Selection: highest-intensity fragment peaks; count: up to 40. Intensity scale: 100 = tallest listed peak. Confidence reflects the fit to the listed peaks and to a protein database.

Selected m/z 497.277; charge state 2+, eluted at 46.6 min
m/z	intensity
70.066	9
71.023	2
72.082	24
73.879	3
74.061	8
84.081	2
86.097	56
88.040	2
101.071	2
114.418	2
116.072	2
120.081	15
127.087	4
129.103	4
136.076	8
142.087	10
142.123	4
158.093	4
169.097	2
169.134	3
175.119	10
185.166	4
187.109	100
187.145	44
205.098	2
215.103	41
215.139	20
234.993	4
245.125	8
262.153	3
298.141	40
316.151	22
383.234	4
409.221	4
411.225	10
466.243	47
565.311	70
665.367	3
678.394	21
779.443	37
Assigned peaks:
- 175.119: y(1) +R
- 262.153: y(2) +S
- 409.221: y(3) +F
- 466.243: y(4) +G
- 565.311: y(5) +V
- 678.394: y(6) +I
- 779.443: y(7) +T
- 215.103: b(2) +DV
- 316.151: b(3) +T
- 158.093: y(1)-17
- 245.125: y(2)-17
- 298.141: b(3)-18
- 411.225: b(4)-18
- 88.040: a(1)
- 187.109: a(2)
- 187.145: internal TI-28
- 205.098: internal GF
- 215.139: internal TI
- 72.082: imm. V
- 74.061: imm. T
- 86.097: imm. L/I
- 120.081: imm. F
ID: DVTIVGFSR - 0.99
Monoisotopic mass: 992.5291 Da
Explained intensity: 89%
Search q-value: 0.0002
Taxon: Dictyostelium discoideum
Measured neutral mass: 992.539 Da

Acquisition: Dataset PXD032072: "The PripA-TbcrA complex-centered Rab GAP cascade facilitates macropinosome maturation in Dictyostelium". Sample: Dictyostelium discoideum. The study identifies the PripA-TbcrA complex acting as a Rab GAP cascade during macropinosome maturation in Dictyostelium. Proteins bound to PripA-GFP were pulled down with anti-GFP beads, separated by SDS-PAGE, and each lane was cut into three slices for LC-MS/MS. Peptides were produced with trypsin as the protease. The spectra come from Q Exactive, and fragmentation was by HCD.